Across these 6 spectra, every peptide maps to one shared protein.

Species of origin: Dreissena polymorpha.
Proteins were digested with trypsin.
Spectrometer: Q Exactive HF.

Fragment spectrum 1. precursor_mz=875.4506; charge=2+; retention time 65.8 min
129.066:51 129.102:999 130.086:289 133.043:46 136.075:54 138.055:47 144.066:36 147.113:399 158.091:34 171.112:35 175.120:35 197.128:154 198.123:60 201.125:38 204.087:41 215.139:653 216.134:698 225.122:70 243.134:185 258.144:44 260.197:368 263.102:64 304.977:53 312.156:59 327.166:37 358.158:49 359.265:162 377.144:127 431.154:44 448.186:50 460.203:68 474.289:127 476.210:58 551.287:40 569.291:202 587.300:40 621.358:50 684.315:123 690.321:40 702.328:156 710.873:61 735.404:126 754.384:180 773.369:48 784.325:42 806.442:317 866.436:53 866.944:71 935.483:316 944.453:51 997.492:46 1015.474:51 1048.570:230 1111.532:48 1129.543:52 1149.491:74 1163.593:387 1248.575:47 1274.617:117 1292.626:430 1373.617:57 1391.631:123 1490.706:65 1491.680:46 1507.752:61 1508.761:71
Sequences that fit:
1) EISKEDLEANFDVIK (99%)
Peak annotations: 147.113 is y1+, 260.197 is y2+, 359.265 is y3+, 474.289 is y4+, 621.358 is y5+, 735.404 is y6+, 806.442 is y7+, 935.483 is y8+, 1048.570 is y9+, 1163.593 is y10+, 1292.626 is y11+, 710.873 is y12++, 1507.752 is y13+, 754.384 is y13++, 243.134 is b2+, 587.300 is b5+, 702.328 is b6+, 944.453 is b8+, 1129.543 is b10+, 1391.631 is b12+, 1490.706 is b13+, 129.102 is y1-H2O+, 130.086 is y1-NH3+, 1274.617 is y11-H2O+, 225.122 is b2-H2O+, 312.156 is b3-H2O+, 569.291 is b5-H2O+, 684.315 is b6-H2O+, 997.492 is b9-H2O+, 1111.532 is b10-H2O+, 1373.617 is b12-H2O+, 215.139 is a2+, 866.436 is parent-H2O++, 866.944 is parent-NH3++, 198.123 is int(SK-H2O), 201.125 is int(IS), 216.134 is int(SK), 258.144 is int(KE), 263.102 is int(FD), 358.158 is int(EDL), 377.144 is int(NFD), 448.186 is int(ANFD), 460.203 is int(SKED), 1508.761 is y13+ iso1

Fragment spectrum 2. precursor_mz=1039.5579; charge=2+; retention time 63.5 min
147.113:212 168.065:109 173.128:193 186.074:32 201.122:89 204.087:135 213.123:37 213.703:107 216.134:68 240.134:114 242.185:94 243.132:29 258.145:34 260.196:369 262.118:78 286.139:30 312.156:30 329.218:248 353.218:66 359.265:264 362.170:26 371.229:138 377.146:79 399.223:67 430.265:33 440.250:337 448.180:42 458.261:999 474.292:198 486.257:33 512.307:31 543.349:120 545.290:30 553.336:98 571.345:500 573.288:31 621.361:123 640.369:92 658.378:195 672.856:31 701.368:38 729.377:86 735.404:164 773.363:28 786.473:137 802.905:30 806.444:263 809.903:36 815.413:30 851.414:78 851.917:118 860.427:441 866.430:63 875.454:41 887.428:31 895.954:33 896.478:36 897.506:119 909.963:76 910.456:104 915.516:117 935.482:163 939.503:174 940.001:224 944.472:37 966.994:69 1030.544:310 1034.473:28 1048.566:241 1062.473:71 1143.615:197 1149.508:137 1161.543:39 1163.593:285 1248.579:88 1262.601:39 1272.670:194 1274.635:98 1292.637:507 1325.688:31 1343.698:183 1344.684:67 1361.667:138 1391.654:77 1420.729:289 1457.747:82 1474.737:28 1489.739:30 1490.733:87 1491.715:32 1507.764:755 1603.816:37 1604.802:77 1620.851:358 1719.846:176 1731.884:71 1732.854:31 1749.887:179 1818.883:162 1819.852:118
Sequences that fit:
1) SLKEISKEDLEANFDVIK (99%)
Peak annotations: 147.113 is y1+, 260.196 is y2+, 359.265 is y3+, 474.292 is y4+, 621.361 is y5+, 735.404 is y6+, 806.444 is y7+, 935.482 is y8+, 1048.566 is y9+, 1163.593 is y10+, 1292.637 is y11+, 1420.729 is y12+, 1507.764 is y13+, 1620.851 is y14+, 1749.887 is y15+, 875.454 is y15++, 939.503 is y16++, 201.122 is b2+, 329.218 is b3+, 458.261 is b4+, 571.345 is b5+, 658.378 is b6+, 786.473 is b7+, 915.516 is b8+, 1030.544 is b9+, 1143.615 is b10+, 1272.670 is b11+, 1343.698 is b12+, 1457.747 is b13+, 729.377 is b13++, 1604.802 is b14+, 802.905 is b14++, 1719.846 is b15+, 860.427 is b15++, 909.963 is b16++, 242.185 is y2-H2O+, 1274.635 is y11-H2O+, 1489.739 is y13-H2O+, 1490.733 is y13-NH3+, 1603.816 is y14-NH3+, 1731.884 is y15-H2O+, 1732.854 is y15-NH3+, 440.250 is b4-H2O+, 553.336 is b5-H2O+, 640.369 is b6-H2O+, 897.506 is b8-H2O+, 1325.688 is b12-H2O+, 851.414 is b15-H2O++, 851.917 is b15-NH3++, 173.128 is a2+, 430.265 is a4+, 543.349 is a5+, 216.134 is int(SK), 240.134 is int(KE-H2O), 243.132 is int(EI), 258.145 is int(KE), 262.118 is int(NF), 353.218 is int(LKE-H2O), 362.170 is int(FDV), 371.229 is int(LKE), 377.146 is int(NFD), 448.180 is int(ANFD), 486.257 is int(KEDL), 940.001 is y16++ iso1

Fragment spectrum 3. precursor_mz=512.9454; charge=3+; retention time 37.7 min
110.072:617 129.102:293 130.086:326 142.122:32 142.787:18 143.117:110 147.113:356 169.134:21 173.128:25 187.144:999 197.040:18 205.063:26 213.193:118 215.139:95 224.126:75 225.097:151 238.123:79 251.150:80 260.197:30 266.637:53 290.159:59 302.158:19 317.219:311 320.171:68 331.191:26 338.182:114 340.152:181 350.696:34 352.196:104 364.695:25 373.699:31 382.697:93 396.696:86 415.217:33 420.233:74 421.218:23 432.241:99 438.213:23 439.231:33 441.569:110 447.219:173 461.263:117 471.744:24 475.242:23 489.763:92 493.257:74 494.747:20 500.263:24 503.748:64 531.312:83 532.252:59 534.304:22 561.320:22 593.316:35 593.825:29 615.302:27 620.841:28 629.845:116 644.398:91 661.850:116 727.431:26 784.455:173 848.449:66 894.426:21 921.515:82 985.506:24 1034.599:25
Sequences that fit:
1) TLHSIHGM[Oxidation]IVDGLK (99%)
Peak annotations: 147.113 is y1+, 260.197 is y2+, 317.219 is y3+, 432.241 is y4+, 531.312 is y5+, 644.398 is y6+, 848.449 is y8+, 985.506 is y9+, 493.257 is y9++, 593.316 is y11++, 661.850 is y12++, 441.569 is y12+++, 215.139 is b2+, 352.196 is b3+, 439.231 is b4+, 373.699 is b7++, 447.219 is b8++, 129.102 is y1-H2O+, 130.086 is y1-NH3+, 415.217 is y4-NH3+, 727.431 is y7-CH4SO+, 784.455 is y8-CH4SO+, 921.515 is y9-CH4SO+, 461.263 is y9-CH4SO++, 1034.599 is y10-CH4SO+, 561.320 is y11-CH4SO++, 629.845 is y12-CH4SO++, 421.218 is b4-H2O+, 534.304 is b5-H2O+, 364.695 is b7-H2O++, 438.213 is b8-H2O++, 494.747 is b9-H2O++, 187.144 is a2+, 205.063 is int(GM[Oxidation]), 225.097 is int(HS), 251.150 is int(LH), 320.171 is int(LHS-H2O), 338.182 is int(LHS), 475.242 is int(HSIH), 110.072 is imm H

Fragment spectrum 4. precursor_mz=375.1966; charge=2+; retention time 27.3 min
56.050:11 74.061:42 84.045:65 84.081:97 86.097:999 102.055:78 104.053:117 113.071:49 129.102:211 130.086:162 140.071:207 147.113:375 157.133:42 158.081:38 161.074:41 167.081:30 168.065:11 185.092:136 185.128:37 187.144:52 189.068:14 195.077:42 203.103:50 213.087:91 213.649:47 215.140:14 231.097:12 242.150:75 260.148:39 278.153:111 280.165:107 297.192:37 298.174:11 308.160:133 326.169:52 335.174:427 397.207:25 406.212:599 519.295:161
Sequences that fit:
1) ETLAGMK (98%)
Peak annotations: 147.113 is y1+, 278.153 is y2+, 335.174 is y3+, 406.212 is y4+, 519.295 is y5+, 260.148 is y5++, 231.097 is b2+, 129.102 is y1-H2O+, 130.086 is y1-NH3+, 213.087 is b2-H2O+, 326.169 is b3-H2O+, 397.207 is b4-H2O+, 102.055 is a1+, 203.103 is a2+, 157.133 is int(LA-CO), 161.074 is int(GM-CO), 185.128 is int(LA), 187.144 is int(TL-CO), 189.068 is int(GM), 215.140 is int(TL), 242.150 is int(LAG), 74.061 is imm T, 84.045 is imm E-H2O, 84.081 is imm K-NH3, 86.097 is imm L/I, 104.053 is imm M

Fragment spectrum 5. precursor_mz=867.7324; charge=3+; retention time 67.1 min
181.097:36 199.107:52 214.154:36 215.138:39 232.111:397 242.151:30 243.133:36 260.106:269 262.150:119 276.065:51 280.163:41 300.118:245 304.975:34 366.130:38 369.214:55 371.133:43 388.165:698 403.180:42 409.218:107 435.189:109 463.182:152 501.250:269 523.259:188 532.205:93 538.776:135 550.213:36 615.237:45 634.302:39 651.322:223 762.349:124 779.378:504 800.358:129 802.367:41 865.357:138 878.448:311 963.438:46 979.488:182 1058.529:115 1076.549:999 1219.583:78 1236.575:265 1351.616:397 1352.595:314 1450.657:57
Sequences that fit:
1) C[Carbamidomethyl]VQLPSDYSTVDC[Carbamidomethyl]PTVQQNFSR (99%)
Peak annotations: 262.150 is y2+, 409.218 is y3+, 523.259 is y4+, 651.322 is y5+, 779.378 is y6+, 878.448 is y7+, 979.488 is y8+, 1076.549 is y9+, 538.776 is y9++, 1236.575 is y10+, 1351.616 is y11+, 1450.657 is y12+, 260.106 is b2+, 388.165 is b3+, 501.250 is b4+, 800.358 is b7+, 634.302 is y5-NH3+, 762.349 is y6-NH3+, 1058.529 is y9-H2O+, 371.133 is b3-NH3+, 232.111 is a2+, 181.097 is int(PT-H2O), 199.107 is int(PT), 214.154 is int(QL-CO), 242.151 is int(QL), 276.065 is int(DC[Carbamidomethyl]), 300.118 is int(PSD), 366.130 is int(SDY), 403.180 is int(STVD), 463.182 is int(PSDY), 550.213 is int(PSDYS)

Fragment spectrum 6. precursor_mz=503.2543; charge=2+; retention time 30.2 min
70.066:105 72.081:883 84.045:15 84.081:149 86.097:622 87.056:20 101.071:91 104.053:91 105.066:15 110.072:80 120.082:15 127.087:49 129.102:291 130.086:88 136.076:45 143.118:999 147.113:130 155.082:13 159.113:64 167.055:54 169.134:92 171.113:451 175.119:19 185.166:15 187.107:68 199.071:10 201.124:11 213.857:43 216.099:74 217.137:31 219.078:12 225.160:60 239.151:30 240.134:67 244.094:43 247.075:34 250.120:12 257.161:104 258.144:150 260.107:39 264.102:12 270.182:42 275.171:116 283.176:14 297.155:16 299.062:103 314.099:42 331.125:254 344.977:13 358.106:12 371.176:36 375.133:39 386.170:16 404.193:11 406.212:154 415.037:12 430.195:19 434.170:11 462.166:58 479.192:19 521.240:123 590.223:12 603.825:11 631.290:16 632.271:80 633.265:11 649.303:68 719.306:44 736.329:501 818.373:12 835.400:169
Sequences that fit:
1) GLVSQDMQK (99%)
Peak annotations: 147.113 is y1+, 275.171 is y2+, 406.212 is y3+, 521.240 is y4+, 649.303 is y5+, 736.329 is y6+, 835.400 is y7+, 171.113 is b2+, 270.182 is b3+, 129.102 is y1-H2O+, 130.086 is y1-NH3+, 257.161 is y2-H2O+, 258.144 is y2-NH3+, 631.290 is y5-H2O+, 632.271 is y5-NH3+, 719.306 is y6-NH3+, 818.373 is y7-NH3+, 143.118 is a2+, 159.113 is int(VS-CO), 187.107 is int(VS), 216.099 is int(SQ), 219.078 is int(DM-CO), 244.094 is int(QD), 247.075 is int(DM), 260.107 is int(MQ), 331.125 is int(SQD), 375.133 is int(QDM), 430.195 is int(VSQD), 462.166 is int(SQDM), 72.081 is imm V, 84.045 is imm Q-NH3, 84.081 is imm K-NH3, 86.097 is imm L/I, 101.071 is imm Q, 104.053 is imm M

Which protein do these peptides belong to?
Uncharacterized protein (DPMN_026951, A0A9D4LUD5).

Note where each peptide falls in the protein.
CVQLPSDYSTVDCPTVQQNFSR (32-53), ETLAGMK (107-113), SLKEISKEDLEANFDVIK (123-140), EISKEDLEANFDVIK (126-140), GLVSQDMQK (249-257), TLHSIHGMIVDGLK (285-298).

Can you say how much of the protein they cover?
21% of the sequence (70 out of 326 residues).